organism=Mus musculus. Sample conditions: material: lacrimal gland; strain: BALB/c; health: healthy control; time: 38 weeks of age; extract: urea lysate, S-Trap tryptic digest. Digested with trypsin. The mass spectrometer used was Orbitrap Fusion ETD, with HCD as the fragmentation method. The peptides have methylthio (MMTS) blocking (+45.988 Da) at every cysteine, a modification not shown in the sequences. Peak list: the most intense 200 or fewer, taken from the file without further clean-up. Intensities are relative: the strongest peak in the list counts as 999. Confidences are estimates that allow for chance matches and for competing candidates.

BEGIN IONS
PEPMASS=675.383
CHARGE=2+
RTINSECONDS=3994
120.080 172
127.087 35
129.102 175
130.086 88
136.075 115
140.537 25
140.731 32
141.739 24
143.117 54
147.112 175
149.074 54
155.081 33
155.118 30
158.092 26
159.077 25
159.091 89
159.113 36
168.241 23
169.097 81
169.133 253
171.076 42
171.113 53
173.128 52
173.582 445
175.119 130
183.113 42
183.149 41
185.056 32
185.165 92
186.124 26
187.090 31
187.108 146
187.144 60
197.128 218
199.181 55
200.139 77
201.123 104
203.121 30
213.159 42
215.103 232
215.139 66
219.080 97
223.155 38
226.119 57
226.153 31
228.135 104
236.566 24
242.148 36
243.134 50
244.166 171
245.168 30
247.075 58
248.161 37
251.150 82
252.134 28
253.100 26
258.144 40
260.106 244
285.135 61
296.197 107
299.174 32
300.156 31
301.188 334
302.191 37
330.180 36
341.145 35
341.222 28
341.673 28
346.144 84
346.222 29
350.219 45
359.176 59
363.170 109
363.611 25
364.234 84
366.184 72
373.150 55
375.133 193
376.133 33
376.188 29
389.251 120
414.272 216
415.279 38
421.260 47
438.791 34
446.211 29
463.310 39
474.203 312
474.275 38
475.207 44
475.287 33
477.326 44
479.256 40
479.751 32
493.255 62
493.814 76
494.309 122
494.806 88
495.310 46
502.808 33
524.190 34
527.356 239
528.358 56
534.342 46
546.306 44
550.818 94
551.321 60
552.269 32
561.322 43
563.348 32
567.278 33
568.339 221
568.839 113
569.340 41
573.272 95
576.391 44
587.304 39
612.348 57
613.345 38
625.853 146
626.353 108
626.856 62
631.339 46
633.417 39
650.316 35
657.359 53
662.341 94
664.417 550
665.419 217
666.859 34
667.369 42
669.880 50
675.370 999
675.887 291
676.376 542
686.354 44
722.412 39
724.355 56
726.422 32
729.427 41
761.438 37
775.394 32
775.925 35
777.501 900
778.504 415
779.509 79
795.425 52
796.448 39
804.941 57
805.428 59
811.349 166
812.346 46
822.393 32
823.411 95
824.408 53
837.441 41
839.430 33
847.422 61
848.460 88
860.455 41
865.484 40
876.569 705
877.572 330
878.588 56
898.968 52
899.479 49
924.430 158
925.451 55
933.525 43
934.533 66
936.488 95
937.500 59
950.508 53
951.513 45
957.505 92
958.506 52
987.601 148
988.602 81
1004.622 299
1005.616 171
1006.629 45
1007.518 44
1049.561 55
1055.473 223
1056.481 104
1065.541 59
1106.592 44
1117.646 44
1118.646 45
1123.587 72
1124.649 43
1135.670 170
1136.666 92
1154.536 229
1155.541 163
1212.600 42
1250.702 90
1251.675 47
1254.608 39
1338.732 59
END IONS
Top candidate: VDMQVLHLLGPK
Estimated probability: 99%
PTMs: none
Share of listed intensity explained: 50%
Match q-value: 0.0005
From protein: Glutamine--tRNA ligase (Qars1, Q8BML9)
Protein positions: 169-180
Organism: Mus musculus
Observed mass: 1348.751 Da
Cleavage: one end was not made by the enzyme
Stretches of unproven order: none
Assignments: internal-GP-CO at 127.087 | y1-H2O at 129.102 | y1-NH3 at 130.086 | internal-LG-CO at 143.117 | y1 at 147.112 | internal-GP at 155.081 | internal-LG at 171.113 | internal-VL-CO at 185.165 | a2 at 187.108 | internal-QV-CO at 200.139 | internal-VL at 213.159 | b2 at 215.103 | internal-DM-CO at 219.080 | internal-LH-CO at 223.155 | y2-H2O at 226.153 | internal-QV at 228.135 | y2 at 244.166 | y2 M+1 at 245.168 | internal-DM at 247.075 | internal-LH at 251.150 | internal-MQ at 260.106 | y3 at 301.188 | y3 M+1 at 302.191 | internal-QVL at 341.222 | b3 at 346.144 | internal-VLH at 350.219 | internal-MQV at 359.176 | internal-LHL at 364.234 | internal-DMQ at 375.133 | y7++ at 389.251 | y4 at 414.272 | y4 M+1 at 415.279 | internal-HLLG at 421.260 | y8++ at 438.791 | a4 at 446.211 | b4 at 474.203 | b4 M+1 at 475.207 | y9-NH3++ at 494.309 | y9-NH3++ M+1 at 494.806 | y9-NH3++ M+2 at 495.310 | y5 at 527.356 | y5 M+1 at 528.358 | y10++ at 568.339 | y10++ M+1 at 568.839 | y10++ M+2 at 569.340 | b5 at 573.272 | y11++ at 625.853 | y11++ M+1 at 626.353 | y11++ M+2 at 626.856 | y6 at 664.417 | y6 M+1 at 665.419 | b6 at 686.354 | y7 at 777.501 | y7 M+1 at 778.504 | y7 M+2 at 779.509 | b7 at 823.411 | b7 M+1 at 824.408 | y8 at 876.569 | y8 M+1 at 877.572 | b8 at 936.488 | y9-NH3 at 987.601 | y9-NH3 M+1 at 988.602 | y9 at 1004.622 | y9 M+1 at 1005.616 | b10 at 1106.592 | y10-NH3 at 1118.646 | y10 at 1135.670 | y10 M+1 at 1136.666 | y11 at 1250.702